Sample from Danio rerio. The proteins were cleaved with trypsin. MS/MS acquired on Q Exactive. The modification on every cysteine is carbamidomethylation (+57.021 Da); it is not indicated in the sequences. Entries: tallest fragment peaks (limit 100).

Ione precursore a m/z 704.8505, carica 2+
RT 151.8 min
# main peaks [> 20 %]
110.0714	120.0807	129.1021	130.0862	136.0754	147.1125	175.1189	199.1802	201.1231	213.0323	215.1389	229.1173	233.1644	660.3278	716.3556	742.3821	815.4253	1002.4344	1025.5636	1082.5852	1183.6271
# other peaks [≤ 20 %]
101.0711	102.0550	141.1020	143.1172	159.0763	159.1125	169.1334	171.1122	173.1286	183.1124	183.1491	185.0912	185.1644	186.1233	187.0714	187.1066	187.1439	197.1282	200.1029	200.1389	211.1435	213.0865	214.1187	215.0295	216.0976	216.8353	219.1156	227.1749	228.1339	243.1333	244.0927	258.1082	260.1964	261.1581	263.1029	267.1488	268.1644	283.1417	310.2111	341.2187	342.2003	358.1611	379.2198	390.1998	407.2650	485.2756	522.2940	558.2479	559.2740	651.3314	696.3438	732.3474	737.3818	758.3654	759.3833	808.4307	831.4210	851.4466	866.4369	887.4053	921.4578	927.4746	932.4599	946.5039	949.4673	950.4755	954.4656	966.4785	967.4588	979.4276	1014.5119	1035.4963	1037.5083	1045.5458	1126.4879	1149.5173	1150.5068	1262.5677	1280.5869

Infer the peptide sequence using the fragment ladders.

For the precursor at m/z 704.8505 in charge state 2+, the neutral mass is 1407.686 Da.

y-ion series, C-terminus onward, starting at 19.018 (water plus a proton):
y1 147.1125: +128.0947 = K
y2 260.1964: +113.0839 = L/I
y3 407.2650: +147.0686 = F
y4 522.2940: +115.0290 = D
y5 651.3314: +129.0374 = E
y7 851.4466: +200.1152 = possibly L/I + S, or T + V
y8 966.4785: +115.0319 = D
y9 1037.5083: +71.0298 = A
y? 1280.5869: +243.0786 = possibly D + Q, or E + N
Going from the last y ion to the whole peptide (MH+): 128.11 = K

The b-ion series, read from the N-terminus, with a start of 1.007 (one proton):
b2 186.1233: +185.1160 = possibly G + K
b? 558.2479: +372.1246 = a gap (residues unknown)
b? 758.3654: +200.1175 = possibly L/I + S, or T + V
b? 887.4053: +129.0399 = E
b? 1002.4344: +115.0291 = D
b? 1149.5173: +147.0829 = F
The last b ion falls 241.17 short of MH+ minus water, which corresponds to possibly K + L/I

Between the cleavages of b 186.1233 and y 1280.5869, by the precursor mass: 57.01 = G
Between the cleavages of b 186.1233 and y 1037.5083, by the precursor mass: 186.07 = possibly W, or A + D, or E + G

These steps get as far as KG<gap 186.07>AD<gap 200.1175>EDFLK, leaving the gaps open. L is written for L/I.

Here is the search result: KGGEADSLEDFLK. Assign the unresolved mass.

GE weighs 186.064, for the gap of 186.07.
SL weighs 200.116, for the gap of 200.1175.
Whole peptide: calculated 1407.688 Da, measured 1407.686.

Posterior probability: 98%
Fragment annotation: [(147.1125, "y1 +K"), (260.1964, "y2 +L"), (407.2650, "y3 +F"), (522.2940, "y4 +D"), (651.3314, "y5 +E"), (851.4466, "y7 +SL"), (966.4785, "y8 +D"), (1037.5083, "y9 +A"), (1280.5869, "y12 +GGE"), (186.1233, "b2 +KG"), (558.2479, "b6"), (758.3654, "b8 +SL"), (887.4053, "b9 +E"), (1002.4344, "b10 +D"), (1149.5173, "b11 +F"), (1262.5677, "b12 +L"), (129.1021, "y1-H2O"), (130.0862, "y1-NH3"), (696.3438, "p-NH3^2"), (244.0927, "int(GGE)"), (258.1082, "int(GEA)"), (358.1611, "int(LED)"), (102.0550, "imm E"), (120.0807, "imm F")]
Looks chimeric with: ILTGPIVPEEVSR/2 at m/z 705.40, with y1 175.1189, b2 227.1749, y6 716.3556, y7 815.4253, y9 1025.5636, y10 1082.5852, y11 1183.6271